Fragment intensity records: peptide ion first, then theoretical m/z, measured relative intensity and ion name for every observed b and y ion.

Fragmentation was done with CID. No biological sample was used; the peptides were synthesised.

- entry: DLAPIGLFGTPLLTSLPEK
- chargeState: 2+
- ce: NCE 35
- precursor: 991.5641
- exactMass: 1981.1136
# m/z  Abund  assignment
276.155  1  y2
300.155  2  b3
373.208  39  y3
397.208  8  b4
486.292  9  y4
499.300  12  y9++
510.292  19  b5
549.824  3  y10++
567.314  8  b6
573.324  9  y5
578.335  6  y11++
674.372  13  y6
680.398  38  b7
708.411  12  y13++
787.456  32  y7
793.464  4  y15++
827.466  39  b8
841.990  100  y16++
877.509  50  y17++
884.488  20  b9
900.540  35  y8
985.535  2  b10
997.593  11  y9
1082.588  21  b11
1098.641  19  y10
1155.662  68  y11
1195.672  8  b12
1302.730  52  y12
1308.756  8  b13
1409.804  5  b14
1415.814  3  y13
1472.836  17  y14
1496.836  3  b15
1585.920  3  y15
1609.920  19  b16
1682.973  6  y16
1706.973  7  b17
1754.010  1  y17
1836.015  9  b18

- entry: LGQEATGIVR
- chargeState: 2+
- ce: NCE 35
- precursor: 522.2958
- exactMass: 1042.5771
# m/z  Abund  assignment
171.113  3  b2
175.119  9  y1
273.174  1  y5++
274.187  28  y2
299.171  20  b3
308.692  1  y6++
373.214  1  y7++
387.271  9  y3
428.214  100  b4
437.243  58  y8++
444.293  58  y4
465.754  12  y9++
499.251  28  b5
545.341  73  y5
600.299  14  b6
616.378  70  y6
657.320  4  b7
745.420  75  y7
770.404  12  b8
869.473  11  b9
873.479  4  y8
930.500  16  y9

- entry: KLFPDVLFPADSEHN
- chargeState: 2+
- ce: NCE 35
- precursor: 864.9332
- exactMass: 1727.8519
# m/z  Abund  assignment
242.186  1  b2
270.120  5  y2
385.159  1  y7++
389.255  14  b3
399.162  1  y3
407.247  1  b7++
458.693  1  y8++
480.781  1  b8++
486.194  15  y4
486.307  15  b4
515.235  1  y9++
529.308  1  b9++
601.221  19  y5
601.334  19  b5
622.283  1  y11++
622.340  1  b11++
670.810  9  y12++
672.258  4  y6
700.403  16  b6
730.377  1  b13++
744.344  27  y13++
769.311  100  y7
798.906  56  b14++
800.886  4  y14++
813.487  35  b7
916.380  50  y8
960.555  81  b8
1029.464  34  y9
1057.608  2  b9
1128.532  23  y10
1128.645  23  b10
1243.559  31  y11
1243.672  31  b11
1330.704  3  b12
1340.612  65  y12
1459.747  24  b13
1487.680  11  y13
1596.806  1  b14
1600.764  3  y14

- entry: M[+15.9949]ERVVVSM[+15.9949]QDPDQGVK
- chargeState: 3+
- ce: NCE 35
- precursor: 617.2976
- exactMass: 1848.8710
# m/z  Abund  assignment
216.134  2  y4++
217.097  2  b3++
246.181  4  y2
273.648  1  y5++
277.085  1  b2
303.203  6  y3
316.165  4  b5++
322.174  9  y6++
365.699  9  b6++
379.688  3  y7++
409.215  6  b7++
431.261  14  y4
433.186  9  b3
482.733  21  b8++
517.235  44  y9++
532.255  13  b4
546.288  18  y5
546.762  27  b9++
560.751  46  y10++
604.276  100  b10++
610.285  15  y11++
631.323  39  b5
643.341  72  y6
652.802  5  b11++
659.819  3  y12++
709.353  9  y13++
710.316  9  b12++
730.392  50  b6
758.368  30  y7
774.345  30  b13++
787.404  3  y14++
802.856  13  b14++
817.424  24  b7
851.925  2  y15++
852.390  79  b15++
886.427  30  y8
964.459  8  b8
1033.462  4  y9
1092.518  2  b9
1120.494  4  y10
1207.545  2  b10

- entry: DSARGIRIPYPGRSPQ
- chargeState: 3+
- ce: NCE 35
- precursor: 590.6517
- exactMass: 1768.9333
# m/z  Abund  assignment
203.066  1  b2
244.117  14  b5++
244.129  14  y2
244.135  14  y4++
274.103  1  b3
300.659  1  b6++
321.172  29  y6++
331.161  5  y3
378.709  52  b7++
402.704  2  y7++
430.204  7  b4
435.251  8  b8++
451.230  4  y8++
483.778  3  b9++
487.226  7  b5
487.262  7  y4
507.772  8  y9++
544.284  10  y5
565.309  34  b10++
600.310  4  b6
641.337  100  y6
642.346  51  b12++
642.365  51  y11++
670.875  60  y12++
720.397  12  b13++
748.926  4  y13++
756.411  43  b7
784.444  2  y14++
804.400  9  y7
812.439  6  b15++
827.960  1  y15++
869.495  1  b8
901.453  37  y8
966.548  1  b9
1014.537  9  y9
1129.611  1  b10
1283.686  1  b12
1283.722  1  y11

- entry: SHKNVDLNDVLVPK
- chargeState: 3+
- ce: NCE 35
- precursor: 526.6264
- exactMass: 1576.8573
# m/z  Abund  assignment
172.121  1  y3++
177.100  1  b3++
225.098  15  b2
234.122  1  b4++
244.166  65  y2
278.197  1  y5++
283.656  6  b5++
335.710  1  y6++
341.169  31  b6++
343.234  23  y3
353.193  2  b3
392.732  5  y7++
397.711  19  b7++
449.274  14  y8++
454.733  9  b8++
456.318  30  y4
467.236  6  b4
506.787  10  y9++
512.246  52  b9++
555.386  29  y5
556.322  8  y10++
561.781  26  b10++
566.305  10  b5
613.343  1  y11++
618.323  68  b11++
667.857  100  b12++
670.413  42  y6
677.390  43  y12++
681.331  16  b6
716.383  8  b13++
784.456  41  y7
794.416  8  b7
897.540  15  y8
908.458  2  b8
1012.567  3  y9
1023.485  1  b9
1111.636  1  y10
1122.554  1  b10
1235.638  1  b11
1334.706  1  b12

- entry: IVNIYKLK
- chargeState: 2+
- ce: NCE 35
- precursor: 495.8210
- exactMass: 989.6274
# m/z  Abund  assignment
147.113  1  y1
213.160  16  b2
260.197  3  y2
276.181  1  y4++
327.203  16  b3
366.226  1  b6++
388.292  3  y3
389.745  24  y6++
439.279  20  y7++
440.287  5  b4
551.355  30  y4
603.350  2  b5
664.439  14  y5
731.445  1  b6
778.482  100  y6
844.529  7  b7
877.551  6  y7

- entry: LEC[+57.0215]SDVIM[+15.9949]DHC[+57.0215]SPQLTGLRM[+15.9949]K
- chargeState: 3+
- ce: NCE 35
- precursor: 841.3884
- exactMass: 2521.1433
# m/z  Abund  assignment
243.134  4  b2
282.170  2  y4++
294.148  1  y2
361.205  2  y6++
403.165  11  b3
450.249  3  y3
490.197  2  b4
530.303  23  y9++
563.333  6  y4
573.819  11  y10++
605.224  14  b5
620.355  14  y5
653.834  12  y11++
704.292  13  b6
721.403  16  y6
722.363  59  y12++
732.284  8  b12++
779.877  27  y13++
780.810  14  b13++
817.376  15  b7
834.487  5  y7
844.839  6  b14++
853.395  27  y14++
901.381  13  b15++
909.937  86  y15++
951.905  7  b16++
959.471  60  y16++
962.545  6  y8
964.411  8  b8
980.416  7  b17++
1016.984  50  y17++
1036.958  3  b18++
1059.598  13  y9
1060.500  100  y18++
1079.438  12  b9
1115.008  6  b19++
1146.630  8  y10
1188.526  11  b20++
1205.037  8  y20++
1216.497  4  b10
1306.661  3  y11
1376.528  2  b11
1443.719  5  y12
1463.560  6  b12
1558.746  1  y13
1560.613  1  b13
1688.671  1  b14

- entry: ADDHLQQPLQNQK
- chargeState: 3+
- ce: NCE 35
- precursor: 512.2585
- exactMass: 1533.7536
# m/z  Abund  assignment
147.113  1  y1
187.071  3  b2
195.111  1  y3++
220.082  1  b4++
259.140  1  y4++
275.171  1  y2
302.098  1  b3
340.654  9  b6++
364.208  80  y6++
389.214  9  y3
404.683  53  b7++
428.238  9  y7++
439.157  2  b4
453.209  17  b8++
492.267  1  y8++
509.751  1  b9++
517.273  7  y4
552.241  3  b5
573.781  7  b10++
617.339  1  y10++
630.357  11  y5
674.852  5  y11++
680.300  23  b6
694.831  4  b12++
727.410  100  y6
732.365  2  y12++
808.358  37  b7
855.468  2  y7
905.411  1  b8
1018.495  1  b9
1096.611  1  y9
1146.554  1  b10

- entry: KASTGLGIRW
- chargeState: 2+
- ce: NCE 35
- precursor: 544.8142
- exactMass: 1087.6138
# m/z  Abund  assignment
200.139  8  b2
205.097  5  y1
223.124  1  b5++
287.171  3  b3
308.177  1  b7++
351.208  1  y6++
361.198  11  y2
388.219  3  b4
401.732  1  y7++
442.769  33  b9++
445.241  2  b5
445.248  2  y8++
474.282  6  y3
480.767  1  y9++
531.304  38  y4
558.325  10  b6
615.346  3  b7
644.388  17  y5
701.409  43  y6
728.430  9  b8
802.457  31  y7
884.531  2  b9
889.489  100  y8
960.526  100  y9

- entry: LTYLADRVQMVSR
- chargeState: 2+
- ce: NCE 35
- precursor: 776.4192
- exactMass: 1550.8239
# m/z  Abund  assignment
262.151  3  y2
360.197  9  y6++
361.219  3  y3
378.202  3  b3
417.229  1  b7++
438.248  100  y7++
491.286  1  b4
492.260  8  y4
495.761  2  y8++
531.280  3  y9++
562.324  2  b5
596.313  3  b10++
620.318  8  y5
669.353  8  y11++
677.350  6  b6
689.363  2  b12++
719.387  22  y6
833.452  7  b7
875.488  9  y7
932.520  6  b8
990.515  2  y8
1060.579  8  b9
1061.552  6  y9
1174.636  1  y10
1191.619  7  b10
1290.688  9  b11
1337.699  1  y11
1377.719  10  b12